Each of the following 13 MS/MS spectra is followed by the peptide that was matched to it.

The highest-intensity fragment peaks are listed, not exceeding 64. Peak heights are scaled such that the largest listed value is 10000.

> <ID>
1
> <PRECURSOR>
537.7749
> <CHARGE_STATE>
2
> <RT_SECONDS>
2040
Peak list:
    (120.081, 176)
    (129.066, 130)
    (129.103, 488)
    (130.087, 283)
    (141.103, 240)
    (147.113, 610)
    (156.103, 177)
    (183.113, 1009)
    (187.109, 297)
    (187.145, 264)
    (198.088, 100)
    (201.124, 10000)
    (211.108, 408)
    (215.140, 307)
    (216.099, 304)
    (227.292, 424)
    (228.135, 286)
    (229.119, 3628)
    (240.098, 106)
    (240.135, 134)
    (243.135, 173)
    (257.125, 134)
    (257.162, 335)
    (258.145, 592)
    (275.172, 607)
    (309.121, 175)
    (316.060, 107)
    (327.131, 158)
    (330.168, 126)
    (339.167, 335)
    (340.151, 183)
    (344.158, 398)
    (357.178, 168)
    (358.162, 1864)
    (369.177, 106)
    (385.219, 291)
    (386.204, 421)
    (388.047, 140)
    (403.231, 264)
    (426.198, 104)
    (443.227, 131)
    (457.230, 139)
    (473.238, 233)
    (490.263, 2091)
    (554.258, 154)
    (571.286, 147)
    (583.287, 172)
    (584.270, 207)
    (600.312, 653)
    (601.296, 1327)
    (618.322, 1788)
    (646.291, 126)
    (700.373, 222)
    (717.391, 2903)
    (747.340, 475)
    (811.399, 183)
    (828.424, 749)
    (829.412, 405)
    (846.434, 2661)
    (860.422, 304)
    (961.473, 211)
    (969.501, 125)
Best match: DLEVQSQQK
Assignment confidence: almost certain, 99%
Mods: none
Calculated mass: 1073.5353 Da
Stretches of unproven order: D1-L2
Fragment ions:
- 147.11: y(1)
- 275.17: y(2)
- 403.23: y(3)
- 490.26: y(4)
- 618.32: y(5)
- 717.39: y(6)
- 846.43: y(7)
- 229.12: b(2)
- 358.16: b(3)
- 457.23: b(4)
- 129.10: y(1)-H2O
- 130.09: y(1)-NH3
- 257.16: y(2)-H2O
- 258.15: y(2)-NH3
- 385.22: y(3)-H2O
- 386.20: y(3)-NH3
- 473.24: y(4)-NH3
- 600.31: y(5)-H2O
- 601.30: y(5)-NH3
- 828.42: y(7)-H2O
- 829.41: y(7)-NH3
- 211.11: b(2)-H2O
- 340.15: b(3)-H2O
- 201.12: a(2)
- 330.17: a(3)
- 198.09: internal-QS-H2O
- 215.14: internal-LE-CO
- 216.10: internal-QS
- 228.14: internal-VQ
- 243.14: internal-LE
- 257.13: internal-QQ
- 339.17: internal-EVQ-H2O
- 344.16: internal-QSQ
- 357.18: internal-EVQ
- 443.23: internal-VQSQ

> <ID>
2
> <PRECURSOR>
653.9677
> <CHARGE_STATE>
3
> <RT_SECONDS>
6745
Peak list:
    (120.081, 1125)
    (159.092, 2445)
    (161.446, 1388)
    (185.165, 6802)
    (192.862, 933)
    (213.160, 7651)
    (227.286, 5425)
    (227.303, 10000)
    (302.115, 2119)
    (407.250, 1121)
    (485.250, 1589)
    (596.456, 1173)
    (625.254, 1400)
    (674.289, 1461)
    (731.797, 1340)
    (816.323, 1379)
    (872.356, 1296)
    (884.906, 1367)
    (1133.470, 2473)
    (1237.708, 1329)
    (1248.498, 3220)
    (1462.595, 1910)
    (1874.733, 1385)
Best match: VLVWDVDGGFC[Methylthio]THYFR
Assignment confidence: highly likely, 90%
Mods: methylthio (MMTS) blocking on C11
Calculated mass: 1958.8808 Da
Stretches of unproven order: V1-L2, V3-W4, G8-F10, C11-H13, Y14-R16
Fragment ions:
- 485.25: y(3)
- 872.36: y(6)
- 1133.47: y(9)
- 1248.50: y(10)
- 674.29: y(11)++
- 1462.60: y(12)
- 731.80: y(12)++
- 213.16: b(2)
- 816.32: y(13)-NH3++
- 185.17: a(2)
- 302.12: internal-WD
- 120.08: imm(F)
- 159.09: imm(W)

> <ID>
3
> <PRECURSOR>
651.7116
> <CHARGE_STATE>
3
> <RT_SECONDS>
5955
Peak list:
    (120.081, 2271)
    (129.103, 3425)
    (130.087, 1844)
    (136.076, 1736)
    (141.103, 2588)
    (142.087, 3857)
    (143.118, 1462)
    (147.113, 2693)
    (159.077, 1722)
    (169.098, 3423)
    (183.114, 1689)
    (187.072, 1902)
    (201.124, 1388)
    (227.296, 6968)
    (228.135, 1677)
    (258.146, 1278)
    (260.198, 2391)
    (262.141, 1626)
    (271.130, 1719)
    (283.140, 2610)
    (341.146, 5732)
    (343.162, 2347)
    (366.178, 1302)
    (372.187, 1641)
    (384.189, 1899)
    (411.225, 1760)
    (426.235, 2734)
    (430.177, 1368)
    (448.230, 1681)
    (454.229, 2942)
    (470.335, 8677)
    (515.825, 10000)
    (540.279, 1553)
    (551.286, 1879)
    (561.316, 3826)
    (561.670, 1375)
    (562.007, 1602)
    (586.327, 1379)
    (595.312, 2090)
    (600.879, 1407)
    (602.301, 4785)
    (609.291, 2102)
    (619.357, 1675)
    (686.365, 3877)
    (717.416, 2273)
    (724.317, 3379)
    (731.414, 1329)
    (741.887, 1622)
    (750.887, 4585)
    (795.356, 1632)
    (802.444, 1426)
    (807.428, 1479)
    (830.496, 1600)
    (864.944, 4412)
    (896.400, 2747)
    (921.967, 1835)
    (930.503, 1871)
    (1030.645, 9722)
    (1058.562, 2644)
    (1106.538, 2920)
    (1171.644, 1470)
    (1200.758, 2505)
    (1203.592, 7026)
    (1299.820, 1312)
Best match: [Acetyl]-VEPANTVGIPVNHIPLLK
Assignment confidence: highly likely, 90%
Mods: acetylation on the N-terminus
Calculated mass: 1952.1095 Da
Source protein: UDP-arabinopyranose mutase 1 (RGP1, Q9SRT9)
Taxon: Arabidopsis thaliana
Stretches of unproven order: P3-T6, G8-I9, P10-I14, P15-L16
Fragment ions:
- 147.11: y(1)
- 260.20: y(2)
- 470.34: y(4)
- 1030.65: y(9)
- 515.83: y(9)++
- 1200.76: y(11)
- 600.88: y(11)++
- 1299.82: y(12)
- 561.67: y(16)+++
- 142.09: b(1)
- 271.13: b(2)
- 129.10: y(1)-H2O
- 130.09: y(1)-NH3
- 258.15: internal-TVG
- 283.14: internal-PAN
- 372.19: internal-NTVG
- 384.19: internal-PANT
- 448.23: internal-PVNH
- 540.28: internal-PANTVG
- 561.32: internal-PVNHI
- 562.01: y(16)+++ isotope

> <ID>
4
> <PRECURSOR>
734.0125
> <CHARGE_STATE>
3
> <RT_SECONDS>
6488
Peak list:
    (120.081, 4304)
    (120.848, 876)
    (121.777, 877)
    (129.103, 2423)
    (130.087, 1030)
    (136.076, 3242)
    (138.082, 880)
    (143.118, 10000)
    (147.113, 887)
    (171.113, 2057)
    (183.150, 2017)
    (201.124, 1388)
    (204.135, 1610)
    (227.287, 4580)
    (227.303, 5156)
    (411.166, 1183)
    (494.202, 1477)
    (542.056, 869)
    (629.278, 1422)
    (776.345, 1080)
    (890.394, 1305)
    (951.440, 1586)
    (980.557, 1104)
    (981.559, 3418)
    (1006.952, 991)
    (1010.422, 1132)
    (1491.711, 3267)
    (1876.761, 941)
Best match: AVQSDAHPLDYLNFYC[Methylthio]LGK
Assignment confidence: highly likely, 90%
Mods: methylthio (MMTS) blocking on C16
Calculated mass: 2199.0129 Da
Stretches of unproven order: A1-V2, S4-H7, P8-L12, Y15-L17
Fragment ions:
- 147.11: y(1)
- 204.14: y(2)
- 629.28: y(5)
- 776.35: y(6)
- 890.39: y(7)
- 1491.71: y(12)
- 951.44: y(16)++
- 171.11: b(2)
- 129.10: y(1)-H2O
- 130.09: y(1)-NH3
- 1006.95: y(17)-NH3++
- 143.12: a(2)
- 411.17: internal-SDAH
- 120.08: imm(F)
- 136.08: imm(Y)

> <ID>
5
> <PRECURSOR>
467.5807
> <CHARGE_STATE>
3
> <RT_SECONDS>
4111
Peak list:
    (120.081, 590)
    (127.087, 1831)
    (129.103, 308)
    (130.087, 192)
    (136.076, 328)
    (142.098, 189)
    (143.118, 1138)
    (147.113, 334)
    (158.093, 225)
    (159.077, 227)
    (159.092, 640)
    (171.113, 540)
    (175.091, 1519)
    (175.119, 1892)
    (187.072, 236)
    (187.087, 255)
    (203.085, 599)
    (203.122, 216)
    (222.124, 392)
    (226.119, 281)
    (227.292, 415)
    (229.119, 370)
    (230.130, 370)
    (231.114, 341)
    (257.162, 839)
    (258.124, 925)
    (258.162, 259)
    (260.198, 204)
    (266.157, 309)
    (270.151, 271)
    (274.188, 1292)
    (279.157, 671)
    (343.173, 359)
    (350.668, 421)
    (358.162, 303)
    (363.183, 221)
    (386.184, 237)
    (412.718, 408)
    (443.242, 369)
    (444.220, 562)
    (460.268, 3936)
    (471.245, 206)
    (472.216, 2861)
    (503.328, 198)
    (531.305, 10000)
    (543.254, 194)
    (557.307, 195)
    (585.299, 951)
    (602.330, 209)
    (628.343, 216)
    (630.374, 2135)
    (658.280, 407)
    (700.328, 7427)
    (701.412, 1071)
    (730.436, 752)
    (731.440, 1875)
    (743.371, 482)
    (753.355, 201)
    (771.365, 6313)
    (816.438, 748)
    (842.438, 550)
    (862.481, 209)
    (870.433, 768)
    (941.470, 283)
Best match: ARDEIDAVAWVR
Assignment confidence: almost certain, 99%
Mods: none
Calculated mass: 1399.7208 Da
Stretches of unproven order: A1-D3
Fragment ions:
- 175.12: y(1)
- 274.19: y(2)
- 460.27: y(3)
- 531.31: y(4)
- 266.16: y(4)++
- 630.37: y(5)
- 701.41: y(6)
- 816.44: y(7)
- 343.17: b(3)
- 472.22: b(4)
- 585.30: b(5)
- 700.33: b(6)
- 350.67: b(6)++
- 771.37: b(7)
- 386.18: b(7)++
- 870.43: b(8)
- 941.47: b(9)
- 158.09: y(1)-NH3
- 257.16: y(2)-NH3
- 443.24: y(3)-NH3
- 222.12: y(3)-NH3++
- 753.36: b(7)-H2O
- 444.22: a(4)
- 557.31: a(5)
- 743.37: a(7)
- 842.44: a(8)
- 143.12: internal-AV-CO
- 159.08: internal-DA-CO
- 171.11: internal-AV
- 187.07: internal-DA
- 229.12: internal-ID
- 230.13: internal-AW-CO
- 258.12: internal-AW
- 358.16: internal-DEI
- 159.09: imm(W)

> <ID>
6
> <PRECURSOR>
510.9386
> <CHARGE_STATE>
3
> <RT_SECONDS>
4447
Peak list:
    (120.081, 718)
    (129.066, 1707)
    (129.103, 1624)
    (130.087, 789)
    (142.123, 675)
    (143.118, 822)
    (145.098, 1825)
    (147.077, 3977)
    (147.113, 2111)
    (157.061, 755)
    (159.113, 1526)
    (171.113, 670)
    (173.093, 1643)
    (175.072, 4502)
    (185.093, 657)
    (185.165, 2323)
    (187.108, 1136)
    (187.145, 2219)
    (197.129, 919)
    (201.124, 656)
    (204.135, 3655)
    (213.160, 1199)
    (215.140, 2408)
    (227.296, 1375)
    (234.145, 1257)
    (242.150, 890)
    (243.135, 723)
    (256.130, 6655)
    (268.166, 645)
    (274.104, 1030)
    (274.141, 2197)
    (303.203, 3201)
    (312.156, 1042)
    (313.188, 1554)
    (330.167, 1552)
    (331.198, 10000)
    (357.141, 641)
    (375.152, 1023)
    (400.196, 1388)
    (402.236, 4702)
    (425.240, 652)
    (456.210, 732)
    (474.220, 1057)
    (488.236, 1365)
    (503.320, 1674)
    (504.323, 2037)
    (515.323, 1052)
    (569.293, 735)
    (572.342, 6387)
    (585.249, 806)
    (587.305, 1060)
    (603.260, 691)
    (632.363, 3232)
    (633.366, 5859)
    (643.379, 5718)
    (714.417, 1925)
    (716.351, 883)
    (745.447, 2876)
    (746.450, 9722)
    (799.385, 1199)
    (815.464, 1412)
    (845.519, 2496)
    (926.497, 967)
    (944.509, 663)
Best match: ITASDVETAAGIAPSK
Assignment confidence: almost certain, 99%
Mods: none
Calculated mass: 1529.7937 Da
Stretches of unproven order: I1-T2, A3-D5
Fragment ions:
- 147.11: y(1)
- 234.15: y(2)
- 331.20: y(3)
- 402.24: y(4)
- 515.32: y(5)
- 572.34: y(6)
- 643.38: y(7)
- 714.42: y(8)
- 815.46: y(9)
- 944.51: y(10)
- 215.14: b(2)
- 488.24: b(5)
- 587.31: b(6)
- 716.35: b(7)
- 129.10: y(1)-H2O
- 130.09: y(1)-NH3
- 313.19: y(3)-H2O
- 926.50: y(10)-H2O
- 197.13: b(2)-H2O
- 268.17: b(3)-H2O
- 569.29: b(6)-H2O
- 799.39: b(8)-H2O
- 187.15: a(2)
- 242.15: internal-AGI
- 256.13: internal-APS
- 274.10: internal-ASD
- 312.16: internal-VET-H2O
- 330.17: internal-VET
- 375.15: internal-TASD

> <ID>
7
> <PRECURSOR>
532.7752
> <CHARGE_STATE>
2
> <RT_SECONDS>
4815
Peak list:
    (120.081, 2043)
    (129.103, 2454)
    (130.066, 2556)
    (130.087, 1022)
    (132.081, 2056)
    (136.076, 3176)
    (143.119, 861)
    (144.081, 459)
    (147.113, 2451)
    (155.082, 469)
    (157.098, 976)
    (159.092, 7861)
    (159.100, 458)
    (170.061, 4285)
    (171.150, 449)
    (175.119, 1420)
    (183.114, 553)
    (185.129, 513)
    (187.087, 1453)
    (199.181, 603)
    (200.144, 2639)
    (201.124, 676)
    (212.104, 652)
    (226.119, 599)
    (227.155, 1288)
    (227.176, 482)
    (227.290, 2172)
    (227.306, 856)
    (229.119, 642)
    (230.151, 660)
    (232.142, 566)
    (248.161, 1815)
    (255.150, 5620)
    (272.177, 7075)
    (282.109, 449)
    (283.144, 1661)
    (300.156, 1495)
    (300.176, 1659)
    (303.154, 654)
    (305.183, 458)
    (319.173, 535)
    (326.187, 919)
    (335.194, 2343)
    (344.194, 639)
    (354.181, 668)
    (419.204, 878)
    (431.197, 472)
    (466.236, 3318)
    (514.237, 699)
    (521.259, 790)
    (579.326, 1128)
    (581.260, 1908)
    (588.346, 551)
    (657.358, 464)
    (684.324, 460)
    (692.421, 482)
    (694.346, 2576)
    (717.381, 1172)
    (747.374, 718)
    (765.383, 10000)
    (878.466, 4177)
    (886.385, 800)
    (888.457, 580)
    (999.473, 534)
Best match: WLALDMSTK
Assignment confidence: almost certain, 99%
Mods: none
Calculated mass: 1063.5372 Da
Source protein: Importin subunit beta-1 (KPNB1, Q9FJD4)
Taxon: Arabidopsis thaliana
Stretches of unproven order: none
Fragment ions:
- 147.11: y(1)
- 248.16: y(2)
- 335.19: y(3)
- 466.24: y(4)
- 581.26: y(5)
- 694.35: y(6)
- 765.38: y(7)
- 878.47: y(8)
- 129.10: y(1)-H2O
- 130.09: y(1)-NH3
- 230.15: y(2)-H2O
- 747.37: y(7)-H2O
- 272.18: a(2)
- 185.13: internal-LA
- 201.12: internal-LD-CO
- 229.12: internal-LD
- 300.16: internal-ALD
- 431.20: internal-ALDM
- 159.09: imm(W)

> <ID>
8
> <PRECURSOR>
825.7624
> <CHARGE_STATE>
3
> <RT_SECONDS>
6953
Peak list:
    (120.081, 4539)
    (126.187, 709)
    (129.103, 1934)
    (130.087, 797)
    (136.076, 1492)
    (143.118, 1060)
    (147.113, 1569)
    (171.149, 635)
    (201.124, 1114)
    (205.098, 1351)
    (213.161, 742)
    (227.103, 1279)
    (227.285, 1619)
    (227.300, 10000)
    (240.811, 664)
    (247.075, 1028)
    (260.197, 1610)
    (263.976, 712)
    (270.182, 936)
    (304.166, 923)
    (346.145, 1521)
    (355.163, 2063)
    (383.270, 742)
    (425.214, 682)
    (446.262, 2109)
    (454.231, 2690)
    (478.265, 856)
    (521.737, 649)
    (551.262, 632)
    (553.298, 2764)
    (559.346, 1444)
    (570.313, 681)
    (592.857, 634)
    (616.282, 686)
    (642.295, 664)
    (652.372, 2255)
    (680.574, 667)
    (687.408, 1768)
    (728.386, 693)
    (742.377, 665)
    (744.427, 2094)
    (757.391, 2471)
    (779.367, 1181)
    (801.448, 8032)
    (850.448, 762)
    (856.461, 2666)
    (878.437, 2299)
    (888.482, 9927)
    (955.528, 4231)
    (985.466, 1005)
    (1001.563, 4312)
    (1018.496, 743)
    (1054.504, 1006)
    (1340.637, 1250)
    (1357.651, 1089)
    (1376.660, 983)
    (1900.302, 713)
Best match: FGVPEQVVVMDSSVLSGGGALGELK
Assignment confidence: almost certain, 99%
Mods: none
Calculated mass: 2474.2727 Da
Source protein: Inositol-tetrakisphosphate 1-kinase 1 (ITPK1, Q9SBA5)
Taxon: Arabidopsis thaliana
Stretches of unproven order: F1-G2, P4-V7, M10-V14, G19-A20, G22-E23
Fragment ions:
- 147.11: y(1)
- 260.20: y(2)
- 446.26: y(4)
- 559.35: y(5)
- 687.41: y(7)
- 744.43: y(8)
- 801.45: y(9)
- 888.48: y(10)
- 1001.56: y(11)
- 205.10: b(2)
- 304.17: b(3)
- 757.39: b(7)
- 856.46: b(8)
- 955.53: b(9)
- 129.10: y(1)-H2O
- 130.09: y(1)-NH3
- 1357.65: b(13)-H2O
- 201.12: internal-LS
- 213.16: internal-VL
- 227.10: internal-PE
- 247.08: internal-MD
- 346.15: internal-VMD
- 355.16: internal-PEQ
- 454.23: internal-VPEQ
- 553.30: internal-PEQVV
- 652.37: internal-PEQVVV
- 120.08: imm(F)

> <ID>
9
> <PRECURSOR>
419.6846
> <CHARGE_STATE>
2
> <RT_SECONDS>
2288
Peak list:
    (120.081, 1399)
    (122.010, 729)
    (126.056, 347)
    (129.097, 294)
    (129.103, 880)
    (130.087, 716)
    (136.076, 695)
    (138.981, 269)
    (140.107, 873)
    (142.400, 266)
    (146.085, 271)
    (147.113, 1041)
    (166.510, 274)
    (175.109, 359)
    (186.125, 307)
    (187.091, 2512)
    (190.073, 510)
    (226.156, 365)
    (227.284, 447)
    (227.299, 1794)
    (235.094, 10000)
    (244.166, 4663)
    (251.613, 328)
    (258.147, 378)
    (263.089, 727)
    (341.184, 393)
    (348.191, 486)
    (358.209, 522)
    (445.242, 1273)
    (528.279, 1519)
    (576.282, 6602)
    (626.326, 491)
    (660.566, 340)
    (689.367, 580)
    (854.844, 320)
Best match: C[Methylthio]IMSNPK
Assignment confidence: almost certain, 99%
Mods: methylthio (MMTS) blocking on C1
Calculated mass: 837.3547 Da
Stretches of unproven order: none
Fragment ions:
- 147.11: y(1)
- 244.17: y(2)
- 358.21: y(3)
- 445.24: y(4)
- 576.28: y(5)
- 689.37: y(6)
- 263.09: b(2)
- 129.10: y(1)-H2O
- 130.09: y(1)-NH3
- 226.16: y(2)-H2O
- 341.18: y(3)-NH3
- 122.01: a(1)
- 235.09: a(2)

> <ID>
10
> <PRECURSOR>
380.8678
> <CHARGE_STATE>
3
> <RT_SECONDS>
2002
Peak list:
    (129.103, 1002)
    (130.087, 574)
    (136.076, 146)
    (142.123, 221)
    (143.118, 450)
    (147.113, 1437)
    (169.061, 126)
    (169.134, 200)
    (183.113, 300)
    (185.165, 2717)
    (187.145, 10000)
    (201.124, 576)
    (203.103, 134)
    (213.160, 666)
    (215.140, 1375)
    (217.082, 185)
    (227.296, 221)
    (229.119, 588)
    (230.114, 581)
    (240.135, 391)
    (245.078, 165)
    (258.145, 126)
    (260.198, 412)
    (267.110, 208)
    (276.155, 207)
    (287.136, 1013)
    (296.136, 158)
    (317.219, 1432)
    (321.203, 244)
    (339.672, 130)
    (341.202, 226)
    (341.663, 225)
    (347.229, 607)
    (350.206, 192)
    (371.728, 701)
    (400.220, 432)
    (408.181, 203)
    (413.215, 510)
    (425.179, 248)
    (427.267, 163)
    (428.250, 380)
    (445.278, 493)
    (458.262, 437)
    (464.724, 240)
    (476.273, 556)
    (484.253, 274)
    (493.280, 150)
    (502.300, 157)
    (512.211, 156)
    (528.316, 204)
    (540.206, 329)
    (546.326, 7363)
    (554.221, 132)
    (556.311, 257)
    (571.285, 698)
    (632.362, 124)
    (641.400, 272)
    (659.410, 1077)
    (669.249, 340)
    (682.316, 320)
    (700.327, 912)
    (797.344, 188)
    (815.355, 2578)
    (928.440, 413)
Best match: IVLDESAHEK
Assignment confidence: almost certain, 99%
Mods: none
Calculated mass: 1139.5823 Da
Stretches of unproven order: I1-V2
Fragment ions:
- 147.11: y(1)
- 276.16: y(2)
- 413.22: y(3)
- 484.25: y(4)
- 571.29: y(5)
- 700.33: y(6)
- 815.36: y(7)
- 408.18: y(7)++
- 928.44: y(8)
- 464.72: y(8)++
- 213.16: b(2)
- 129.10: y(1)-H2O
- 130.09: y(1)-NH3
- 258.15: y(2)-H2O
- 682.32: y(6)-H2O
- 341.66: y(6)-H2O++
- 797.34: y(7)-H2O
- 185.17: a(2)
- 296.14: internal-SAH
- 425.18: internal-ESAH

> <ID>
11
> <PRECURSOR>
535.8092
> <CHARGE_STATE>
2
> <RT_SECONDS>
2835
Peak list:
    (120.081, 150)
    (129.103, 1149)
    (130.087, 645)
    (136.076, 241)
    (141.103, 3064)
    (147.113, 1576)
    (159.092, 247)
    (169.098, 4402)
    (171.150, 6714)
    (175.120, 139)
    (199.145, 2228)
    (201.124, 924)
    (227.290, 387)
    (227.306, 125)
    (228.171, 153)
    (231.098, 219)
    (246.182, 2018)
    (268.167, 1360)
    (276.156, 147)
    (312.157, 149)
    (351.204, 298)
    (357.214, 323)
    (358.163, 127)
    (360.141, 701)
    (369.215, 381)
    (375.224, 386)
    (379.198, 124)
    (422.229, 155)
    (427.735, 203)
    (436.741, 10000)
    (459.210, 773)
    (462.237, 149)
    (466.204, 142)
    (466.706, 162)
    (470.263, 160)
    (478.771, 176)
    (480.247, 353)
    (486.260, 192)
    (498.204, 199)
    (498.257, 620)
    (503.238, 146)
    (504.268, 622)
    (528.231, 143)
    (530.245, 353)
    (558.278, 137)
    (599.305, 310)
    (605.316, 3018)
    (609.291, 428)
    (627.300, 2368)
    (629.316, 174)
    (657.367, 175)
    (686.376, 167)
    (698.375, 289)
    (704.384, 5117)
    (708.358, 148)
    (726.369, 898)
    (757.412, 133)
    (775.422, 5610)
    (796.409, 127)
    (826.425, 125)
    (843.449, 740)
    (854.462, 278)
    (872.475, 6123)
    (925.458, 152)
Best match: VVPAVTEEVK
Assignment confidence: almost certain, 99%
Mods: none
Calculated mass: 1069.6019 Da
Stretches of unproven order: none
Fragment ions:
- 147.11: y(1)
- 246.18: y(2)
- 375.22: y(3)
- 504.27: y(4)
- 605.32: y(5)
- 704.38: y(6)
- 775.42: y(7)
- 872.48: y(8)
- 436.74: y(8)++
- 199.15: b(2)
- 129.10: y(1)-H2O
- 130.09: y(1)-NH3
- 228.17: y(2)-H2O
- 357.21: y(3)-H2O
- 486.26: y(4)-H2O
- 686.38: y(6)-H2O
- 757.41: y(7)-H2O
- 854.46: y(8)-H2O
- 427.74: y(8)-H2O++
- 171.15: a(2)
- 141.10: internal-PA-CO
- 169.10: internal-PA
- 201.12: internal-VT
- 231.10: internal-TE
- 268.17: internal-VPA
- 358.16: internal-EEV
- 360.14: internal-TEE
- 369.22: internal-PAVT
- 459.21: internal-VTEE
- 498.26: internal-PAVTE
- 627.30: internal-PAVTEE

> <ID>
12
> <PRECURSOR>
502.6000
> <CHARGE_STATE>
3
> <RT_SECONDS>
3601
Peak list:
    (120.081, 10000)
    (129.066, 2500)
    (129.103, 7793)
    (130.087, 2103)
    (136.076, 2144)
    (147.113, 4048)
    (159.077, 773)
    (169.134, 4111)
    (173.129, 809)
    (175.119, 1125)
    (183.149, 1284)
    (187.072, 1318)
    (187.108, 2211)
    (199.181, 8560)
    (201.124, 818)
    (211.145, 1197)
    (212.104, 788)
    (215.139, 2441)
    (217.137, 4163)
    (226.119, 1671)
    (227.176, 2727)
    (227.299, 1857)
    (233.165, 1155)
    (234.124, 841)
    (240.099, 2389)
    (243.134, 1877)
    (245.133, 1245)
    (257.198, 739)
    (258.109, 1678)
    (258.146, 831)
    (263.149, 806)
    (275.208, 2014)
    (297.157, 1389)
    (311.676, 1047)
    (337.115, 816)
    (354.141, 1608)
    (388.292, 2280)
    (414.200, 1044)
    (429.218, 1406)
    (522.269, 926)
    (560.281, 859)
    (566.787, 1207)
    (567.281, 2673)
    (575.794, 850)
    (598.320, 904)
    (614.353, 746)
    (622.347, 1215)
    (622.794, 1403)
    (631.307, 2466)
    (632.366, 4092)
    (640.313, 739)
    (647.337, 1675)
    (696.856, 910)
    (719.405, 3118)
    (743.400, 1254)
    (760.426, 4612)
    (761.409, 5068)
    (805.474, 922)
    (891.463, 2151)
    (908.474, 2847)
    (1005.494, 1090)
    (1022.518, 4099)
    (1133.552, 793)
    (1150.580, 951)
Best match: ILEQNFEEDLKK
Assignment confidence: almost certain, 99%
Mods: none
Calculated mass: 1504.7773 Da
Stretches of unproven order: E8-D9
Fragment ions:
- 147.11: y(1)
- 275.21: y(2)
- 388.29: y(3)
- 632.37: y(5)
- 761.41: y(6)
- 908.47: y(7)
- 1022.52: y(8)
- 1150.58: y(9)
- 575.79: y(9)++
- 640.31: y(10)++
- 696.86: y(11)++
- 227.18: b(2)
- 598.32: b(5)
- 129.10: y(1)-H2O
- 130.09: y(1)-NH3
- 257.20: y(2)-H2O
- 614.35: y(5)-H2O
- 743.40: y(6)-H2O
- 1005.49: y(8)-NH3
- 1133.55: y(9)-NH3
- 566.79: y(9)-H2O++
- 567.28: y(9)-NH3++
- 631.31: y(10)-H2O++
- 199.18: a(2)
- 215.14: internal-LE-CO
- 240.10: internal-EQ-H2O
- 243.13: internal-LE
- 258.11: internal-EQ
- 120.08: imm(F)

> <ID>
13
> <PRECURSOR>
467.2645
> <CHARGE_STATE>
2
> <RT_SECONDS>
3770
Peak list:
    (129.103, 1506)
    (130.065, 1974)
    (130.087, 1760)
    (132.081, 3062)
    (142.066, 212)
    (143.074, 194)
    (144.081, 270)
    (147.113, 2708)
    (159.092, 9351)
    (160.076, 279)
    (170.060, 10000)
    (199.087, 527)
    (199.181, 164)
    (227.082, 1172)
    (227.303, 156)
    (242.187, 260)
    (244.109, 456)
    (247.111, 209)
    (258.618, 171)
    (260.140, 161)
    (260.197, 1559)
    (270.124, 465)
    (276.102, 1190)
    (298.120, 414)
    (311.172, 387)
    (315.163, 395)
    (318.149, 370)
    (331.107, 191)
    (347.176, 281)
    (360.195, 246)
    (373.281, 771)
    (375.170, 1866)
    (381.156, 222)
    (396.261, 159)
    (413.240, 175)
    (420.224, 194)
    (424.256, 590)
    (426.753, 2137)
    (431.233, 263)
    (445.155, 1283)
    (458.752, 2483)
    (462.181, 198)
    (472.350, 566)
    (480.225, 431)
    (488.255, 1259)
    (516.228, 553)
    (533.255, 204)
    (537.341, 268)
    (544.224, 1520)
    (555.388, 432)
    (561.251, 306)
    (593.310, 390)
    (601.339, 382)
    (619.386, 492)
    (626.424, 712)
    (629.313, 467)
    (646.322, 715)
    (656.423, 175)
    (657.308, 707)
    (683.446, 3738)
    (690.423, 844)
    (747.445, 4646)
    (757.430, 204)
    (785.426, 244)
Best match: WGAM[Oxidation]VIIK
Assignment confidence: almost certain, 99%
Mods: oxidation on M4
Calculated mass: 932.5154 Da
Stretches of unproven order: none
Fragment ions:
- 147.11: y(1)
- 260.20: y(2)
- 373.28: y(3)
- 472.35: y(4)
- 619.39: y(5)
- 690.42: y(6)
- 747.45: y(7)
- 244.11: b(2)
- 462.18: b(4)
- 561.25: b(5)
- 129.10: y(1)-H2O
- 130.09: y(1)-NH3
- 242.19: y(2)-H2O
- 555.39: y(5)-CH4SO
- 626.42: y(6)-CH4SO
- 683.45: y(7)-CH4SO
- 533.26: a(5)
- 458.75: parent-NH3++
- 276.10: internal-GAM[Oxidation]
- 318.15: internal-AM[Oxidation]V
- 360.20: internal-M[Oxidation]VI
- 375.17: internal-GAM[Oxidation]V
- 431.23: internal-AM[Oxidation]VI
- 159.09: imm(W)

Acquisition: Sample: Arabidopsis thaliana. Recorded for this sample: strain: Col-0; material: seedlings, 7-day-old; extract: streptavidin pull-down of biotinylated proteins, on-bead trypsin digest. Protease used: trypsin. Spectra were recorded on Orbitrap Exploris 480 using HCD fragmentation.